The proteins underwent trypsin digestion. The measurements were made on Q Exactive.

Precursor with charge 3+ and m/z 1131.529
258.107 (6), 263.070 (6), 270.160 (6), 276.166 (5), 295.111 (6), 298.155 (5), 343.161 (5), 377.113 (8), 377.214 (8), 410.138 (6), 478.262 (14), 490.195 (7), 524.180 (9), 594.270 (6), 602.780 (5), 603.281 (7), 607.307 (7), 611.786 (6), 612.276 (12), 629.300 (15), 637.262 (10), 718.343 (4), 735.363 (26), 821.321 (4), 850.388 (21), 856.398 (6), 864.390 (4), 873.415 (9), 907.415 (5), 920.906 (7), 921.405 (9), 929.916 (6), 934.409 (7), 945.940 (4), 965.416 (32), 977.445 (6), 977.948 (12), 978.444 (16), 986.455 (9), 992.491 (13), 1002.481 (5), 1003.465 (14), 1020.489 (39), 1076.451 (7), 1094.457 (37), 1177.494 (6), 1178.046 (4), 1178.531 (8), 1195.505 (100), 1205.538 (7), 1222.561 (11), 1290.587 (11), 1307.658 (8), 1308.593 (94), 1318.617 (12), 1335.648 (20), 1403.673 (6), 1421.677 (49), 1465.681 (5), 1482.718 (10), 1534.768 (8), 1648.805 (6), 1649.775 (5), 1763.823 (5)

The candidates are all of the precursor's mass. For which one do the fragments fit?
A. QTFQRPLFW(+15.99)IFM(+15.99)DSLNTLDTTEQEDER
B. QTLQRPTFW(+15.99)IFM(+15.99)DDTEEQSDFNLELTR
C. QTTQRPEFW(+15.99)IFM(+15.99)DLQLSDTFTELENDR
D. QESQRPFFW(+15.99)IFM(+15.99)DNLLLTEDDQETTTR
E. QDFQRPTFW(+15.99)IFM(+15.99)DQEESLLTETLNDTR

(D)
The counts of b and y ions that match are 0 for A, 1 for B, 1 for C, 24 for D and 9 for E.

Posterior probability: 0.90
Marked peaks: y2+ = 276.166, y3+ = 377.214, y4+ = 478.262, y5+ = 607.307, y6+ = 735.363, y7+ = 850.388, y8+ = 965.416, y9+ = 1094.457, y10+ = 1195.505, y11+ = 1308.593, y12+ = 1421.677, y13+ = 1534.768, y14+ = 1648.805, y15+ = 1763.823, b2+ = 258.107, b5+ = 629.300, b7+ = 873.415, b8+ = 1020.489, b9+ = 1222.561, b9++ = 611.786, b10+ = 1335.648, b11+ = 1482.718, b14++ = 929.916, b15++ = 986.455, y6-NH3+ = 718.343, y9-H2O+ = 1076.451, y10-H2O+ = 1177.494, y11-H2O+ = 1290.587, y12-H2O+ = 1403.673, y19-H2O++ = 1178.046, y19-NH3++ = 1178.531, b5-NH3+ = 612.276, b7-NH3+ = 856.398, b8-H2O+ = 1002.481, b8-NH3+ = 1003.465, b9-NH3+ = 1205.538, b9-H2O++ = 602.780, b10-NH3+ = 1318.617, b11-NH3+ = 1465.681, b14-H2O++ = 920.906, b14-NH3++ = 921.405, b15-H2O++ = 977.445, b15-NH3++ = 977.948, a8+ = 992.491, a10+ = 1307.658, int M(+15.99)D = 263.070, int FM(+15.99) = 295.111, int DNL = 343.161, int M(+15.99)DN = 377.113, int FM(+15.99)D = 410.138, int M(+15.99)DNL = 490.195, int FM(+15.99)DN = 524.180, int PFFW(+15.99) = 594.270, b9-H2O++ M+1 = 603.281, b15-NH3++ M+1 = 978.444